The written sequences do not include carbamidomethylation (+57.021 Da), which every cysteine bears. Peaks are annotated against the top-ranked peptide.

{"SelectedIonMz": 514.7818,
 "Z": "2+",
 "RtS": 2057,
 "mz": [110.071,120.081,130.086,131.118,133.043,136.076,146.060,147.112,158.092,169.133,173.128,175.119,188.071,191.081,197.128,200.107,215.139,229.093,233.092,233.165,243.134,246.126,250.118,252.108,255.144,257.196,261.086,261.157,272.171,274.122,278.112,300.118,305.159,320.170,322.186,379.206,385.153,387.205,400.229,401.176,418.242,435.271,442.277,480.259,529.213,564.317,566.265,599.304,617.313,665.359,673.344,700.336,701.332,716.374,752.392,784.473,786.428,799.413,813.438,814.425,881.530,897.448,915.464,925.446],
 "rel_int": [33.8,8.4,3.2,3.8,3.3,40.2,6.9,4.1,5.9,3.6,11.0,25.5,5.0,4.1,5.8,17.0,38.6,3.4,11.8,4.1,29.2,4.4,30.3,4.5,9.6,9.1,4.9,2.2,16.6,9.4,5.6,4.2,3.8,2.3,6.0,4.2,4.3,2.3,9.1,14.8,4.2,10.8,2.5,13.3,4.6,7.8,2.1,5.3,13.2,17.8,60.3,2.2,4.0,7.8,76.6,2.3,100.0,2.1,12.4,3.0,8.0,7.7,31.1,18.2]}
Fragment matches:
y1 +R 175.119
y2 +P 272.171
y3 +Q 400.229
y5 +CL 673.344
y6 +L 786.428
y7 +E 915.464
b2 +LE 243.134
y1-NH3 158.092
y2-NH3 255.144
a2 215.139
internal LC-CO 246.126
internal LC 274.122
internal LCL 387.205
C(cam) immonium 133.043
Putative peptide: LELCLQPR [0.99]
Calculated monoisotopic mass: 1027.5485 Da
Mass error: +0.6 ppm
Share of listed intensity explained: 41%
From protein: Protein lethal(2)essential for life (724274, A0A7M7FYH1)
Order not fixed by the main ion series: C4-L5

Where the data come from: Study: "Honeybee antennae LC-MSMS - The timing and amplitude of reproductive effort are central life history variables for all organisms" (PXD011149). Sample from Apis mellifera. Peptides were produced with trypsin as the protease. Acquisition instrument: Q Exactive.